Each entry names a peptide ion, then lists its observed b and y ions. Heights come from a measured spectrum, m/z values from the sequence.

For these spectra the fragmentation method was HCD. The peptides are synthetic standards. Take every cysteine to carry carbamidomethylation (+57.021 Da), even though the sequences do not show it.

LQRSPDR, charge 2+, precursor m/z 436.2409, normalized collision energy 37
(175.119, 100) = y1
(242.150, 10) = b2
(243.145, 4) = b4 2+
(290.146, 3) = y2
(291.672, 4) = b5 2+
(315.670, 3) = y5 2+
(379.699, 5) = y6 2+
(387.199, 18) = y3
(398.251, 11) = b3
(474.231, 27) = y4
(485.283, 7) = b4
(582.336, 2) = b5
(697.363, 25) = b6

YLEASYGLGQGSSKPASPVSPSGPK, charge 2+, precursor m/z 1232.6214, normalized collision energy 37
(147.113, 4) = y1
(244.166, 22) = y2
(277.155, 39) = b2
(301.187, 29) = y3
(388.219, 14) = y4
(406.197, 23) = b3
(477.234, 9) = b4
(485.272, 100) = y5
(564.266, 4) = b5
(572.304, 56) = y6
(671.372, 3) = y7
(727.330, 2) = b6
(768.425, 58) = y8
(840.949, 2) = y18 2+
(855.457, 23) = y9
(869.460, 5) = y19 2+
(897.435, 2) = b8
(926.494, 6) = y10
(950.992, 2) = y20 2+
(994.508, 3) = y21 2+
(1023.547, 76) = y11
(1030.026, 2) = y22 2+
(1082.515, 2) = b10
(1151.642, 8) = y12
(1238.674, 7) = y13
(1325.706, 4) = y14
(1382.727, 14) = y15
(1510.786, 3) = y16
(1567.807, 12) = y17
(1680.891, 2) = y18
(1737.913, 5) = y19
(1900.976, 1) = y20

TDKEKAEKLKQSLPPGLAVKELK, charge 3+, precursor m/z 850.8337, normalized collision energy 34
(147.113, 17) = y1
(217.082, 4) = b2
(260.197, 14) = y2
(345.177, 5) = b3
(474.219, 17) = b4
(477.803, 22) = y9 2+
(517.334, 15) = y4
(522.290, 6) = b9 2+
(526.329, 53) = y10 2+
(586.338, 5) = b10 2+
(602.314, 6) = b5
(616.403, 6) = y5
(650.367, 9) = b11 2+
(693.883, 7) = b12 2+
(750.425, 38) = b13 2+
(798.951, 7) = b14 2+
(802.394, 8) = b7
(857.545, 12) = y8
(930.489, 8) = b8
(954.598, 36) = y9
(1039.141, 6) = y19 2+
(1043.573, 9) = b9
(1051.651, 100) = y10
(1164.735, 6) = y11
(1499.843, 12) = b13

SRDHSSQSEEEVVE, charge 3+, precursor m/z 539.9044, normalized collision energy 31
(148.060, 29) = y1
(247.129, 15) = y2
(443.194, 2) = b8 2+
(496.226, 2) = b4
(507.715, 7) = b9 2+
(572.237, 23) = b10 2+
(583.258, 1) = b5
(636.758, 100) = b11 2+
(686.292, 32) = b12 2+
(735.826, 4) = b13 2+
(798.349, 2) = b7
(1014.424, 1) = b9
(1272.509, 3) = b11

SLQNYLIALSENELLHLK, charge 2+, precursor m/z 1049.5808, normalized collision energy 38
(147.113, 5) = y1
(201.123, 33) = b2
(260.197, 18) = y2
(329.182, 27) = b3
(397.256, 100) = y3
(443.225, 25) = b4
(510.340, 43) = y4
(606.288, 54) = b5
(623.424, 22) = y5
(719.372, 11) = b6
(752.466, 10) = y6
(832.456, 2) = b7
(866.509, 16) = y7
(903.493, 2) = b8
(995.552, 11) = y8
(1082.584, 38) = y9
(1195.668, 30) = y10
(1266.705, 61) = y11
(1379.789, 35) = y12
(1492.873, 20) = y13
(1655.937, 4) = y14
(1769.980, 2) = y15

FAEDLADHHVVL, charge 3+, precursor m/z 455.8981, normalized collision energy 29
(132.102, 72) = y1
(219.113, 74) = b2
(231.170, 48) = y2
(348.155, 11) = b3
(395.714, 2) = y7 2+
(450.198, 16) = b8 2+
(452.256, 10) = y8 2+
(463.182, 18) = b4
(467.298, 8) = y4
(509.769, 6) = y9 2+
(518.728, 100) = b9 2+
(568.262, 31) = b10 2+
(574.291, 25) = y10 2+
(609.809, 41) = y11 2+
(617.796, 7) = b11 2+
(719.383, 8) = y6
(790.421, 13) = y7
(899.389, 25) = b8
(903.505, 4) = y8
(1018.532, 9) = y9
(1036.448, 34) = b9
(1135.517, 2) = b10

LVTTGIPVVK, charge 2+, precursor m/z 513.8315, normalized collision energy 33
(147.113, 20) = y1
(213.160, 50) = b2
(246.181, 12) = y2
(314.207, 7) = b3
(357.231, 2) = y7 2+
(442.302, 83) = y4
(555.386, 4) = y5
(612.408, 32) = y6
(713.456, 29) = y7
(814.503, 100) = y8

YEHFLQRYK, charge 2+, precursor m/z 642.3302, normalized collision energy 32
(147.113, 11) = y1
(289.124, 2) = b4 2+
(293.113, 6) = b2
(310.176, 5) = y2
(427.748, 3) = y6 2+
(430.172, 45) = b3
(466.277, 10) = y3
(496.277, 100) = y7 2+
(560.799, 15) = y8 2+
(569.277, 4) = b8 2+
(577.241, 9) = b4
(594.336, 21) = y4
(707.420, 56) = y5
(854.488, 75) = y6
(974.484, 4) = b7
(991.547, 25) = y7
(1120.590, 3) = y8
(1137.548, 2) = b8

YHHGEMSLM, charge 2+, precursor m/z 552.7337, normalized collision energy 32
(150.058, 100) = y1
(263.142, 32) = y2
(301.130, 16) = b2
(312.630, 8) = b5 2+
(378.150, 10) = b6 2+
(421.666, 47) = b7 2+
(438.188, 32) = b3
(478.208, 10) = b8 2+
(495.210, 6) = b4
(624.253, 33) = b5
(755.293, 31) = b6
(842.325, 50) = b7
(955.409, 11) = b8

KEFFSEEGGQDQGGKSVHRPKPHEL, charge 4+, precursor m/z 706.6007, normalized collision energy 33
(132.102, 4) = y1
(258.145, 21) = b2
(261.145, 4) = y2
(398.203, 7) = y3
(405.213, 26) = b3
(438.756, 3) = y7 2+
(443.258, 2) = y11 3+
(477.714, 5) = b8 2+
(481.272, 6) = y13 3+
(495.256, 30) = y4
(506.225, 6) = b9 2+
(523.958, 22) = y14 3+
(552.282, 26) = b4
(562.301, 18) = y15 3+
(600.336, 17) = y10 2+
(604.280, 3) = b17 3+
(604.987, 7) = y16 3+
(623.994, 10) = y17 3+
(627.767, 4) = b11 2+
(639.314, 12) = b5
(643.001, 21) = y18 3+
(664.383, 6) = y11 2+
(686.016, 16) = y19 3+
(692.894, 25) = y12 2+
(720.404, 21) = y6
(721.405, 100) = y13 2+
(729.030, 8) = y20 3+
(758.040, 27) = y21 3+
(768.356, 29) = b6
(785.434, 46) = y14 2+
(807.063, 19) = y22 3+
(842.948, 54) = y15 2+
(855.086, 14) = b23 3+
(856.086, 21) = y23 3+
(876.505, 4) = y7
(897.399, 20) = b7
(906.977, 7) = y16 2+
(935.488, 16) = y17 2+
(954.420, 15) = b8
(963.998, 34) = y18 2+
(1011.442, 15) = b9
(1013.564, 8) = y8
(1028.520, 18) = y19 2+
(1093.041, 7) = y20 2+
(1136.557, 16) = y21 2+
(1139.500, 4) = b10
(1199.664, 4) = y10
(1210.091, 6) = y22 2+
(1254.527, 7) = b11

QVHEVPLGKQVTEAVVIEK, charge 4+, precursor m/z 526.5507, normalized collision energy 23
(147.113, 7) = y1
(244.658, 11) = y4 2+
(247.622, 1) = b4 2+
(276.155, 10) = y2
(294.192, 12) = y5 2+
(297.156, 19) = b5 2+
(329.710, 8) = y6 2+
(345.682, 20) = b6 2+
(365.193, 1) = b3
(389.239, 31) = y3
(394.232, 1) = y7 2+
(402.224, 5) = b7 2+
(439.582, 8) = b12 3+
(444.755, 3) = y8 2+
(482.596, 7) = b13 3+
(488.308, 75) = y4
(494.236, 19) = b4
(504.299, 100) = y14 3+
(506.275, 12) = b14 3+
(539.298, 1) = b15 3+
(558.812, 3) = b10 2+
(587.376, 38) = y5
(593.304, 55) = b5
(608.346, 18) = b11 2+
(626.023, 1) = y17 3+
(650.877, 43) = y12 2+
(658.413, 35) = y6
(658.870, 13) = b12 2+
(707.419, 15) = y13 2+
(723.391, 35) = b13 2+
(755.946, 69) = y14 2+
(758.910, 46) = b14 2+
(787.456, 32) = y7
(803.441, 4) = b7
(808.444, 12) = b15 2+
(888.504, 5) = y8
(1115.631, 1) = y10

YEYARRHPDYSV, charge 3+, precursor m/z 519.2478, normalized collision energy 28
(118.086, 30) = y1
(205.118, 22) = y2
(293.113, 10) = b2
(368.182, 2) = y3
(420.212, 2) = b6 2+
(488.741, 12) = b7 2+
(537.267, 1) = b8 2+
(550.783, 4) = y9 2+
(580.261, 3) = y5
(594.781, 77) = b9 2+
(632.315, 58) = y10 2+
(676.313, 62) = b10 2+
(696.836, 37) = y11 2+
(719.829, 100) = b11 2+

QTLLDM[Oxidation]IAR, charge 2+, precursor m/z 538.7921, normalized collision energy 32
(175.119, 17) = y1
(230.114, 19) = b2
(246.156, 18) = y2
(311.155, 1) = y5 2+
(343.198, 6) = b3
(359.240, 14) = y3
(367.697, 10) = y6 2+
(424.239, 4) = y7 2+
(506.276, 34) = y4
(621.302, 100) = y5
(734.387, 58) = y6
(847.471, 37) = y7
(948.518, 8) = y8